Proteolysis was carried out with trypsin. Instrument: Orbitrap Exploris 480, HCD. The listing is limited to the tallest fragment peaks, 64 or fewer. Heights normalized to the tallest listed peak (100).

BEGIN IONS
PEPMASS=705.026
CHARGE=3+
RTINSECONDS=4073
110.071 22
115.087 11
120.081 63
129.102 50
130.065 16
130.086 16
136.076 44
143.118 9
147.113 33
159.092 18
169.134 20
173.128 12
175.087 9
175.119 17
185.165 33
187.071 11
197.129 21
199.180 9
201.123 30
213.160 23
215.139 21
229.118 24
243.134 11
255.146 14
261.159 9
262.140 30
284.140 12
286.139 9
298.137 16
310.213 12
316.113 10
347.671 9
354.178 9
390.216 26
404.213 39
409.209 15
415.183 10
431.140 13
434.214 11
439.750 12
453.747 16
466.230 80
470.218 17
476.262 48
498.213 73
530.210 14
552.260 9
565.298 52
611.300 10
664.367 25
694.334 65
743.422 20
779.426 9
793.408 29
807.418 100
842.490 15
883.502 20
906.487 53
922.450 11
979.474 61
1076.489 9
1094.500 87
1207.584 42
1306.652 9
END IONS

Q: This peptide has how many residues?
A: A total of 20 residues.

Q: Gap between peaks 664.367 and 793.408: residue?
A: It works out to 129.041, which fits glutamate (E) (residue mass 129.043).

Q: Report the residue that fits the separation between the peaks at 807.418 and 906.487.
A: It works out to 99.069, which fits valine (V) (residue mass 99.068).

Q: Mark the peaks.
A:
  147.113 y1
  262.140 y2
  409.209 y3
  466.230 y4
  565.298 y5
  664.367 y6
  793.408 y7
  922.450 y8
  979.474 y9
  1094.500 y10
  1207.584 y11
  1306.652 y12
  498.213 b5
  298.137 b6++
  694.334 b7
  347.671 b7++
  807.418 b8
  404.213 b8++
  906.487 b9
  453.747 b9++
  129.102 y1-H2O
  130.086 y1-NH3
  1076.489 y10-H2O
  434.214 b5-CH4SO
  743.422 b8-CH4SO
  842.490 b9-CH4SO
  470.218 a5
  779.426 a8
  169.134 int VP-CO
  185.165 int VL-CO
  187.071 int GE
  197.129 int VP
  201.123 int ID-CO
  213.160 int VL
  229.118 int ID
  286.139 int IDG
  310.213 int PVL
  316.113 int GEE
  415.183 int IDGE
  431.140 int DGEE
  110.071 Imm-H
  120.081 Imm-F

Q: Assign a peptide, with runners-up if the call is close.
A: GHM[+15.9949]GVPVLVIDGEEVVGFDK
Probability: 99%
Alternatives: none close

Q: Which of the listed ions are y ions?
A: y1, y2, y3, y4, y5, y6, y7, y8, y9, y10, y11 and y12.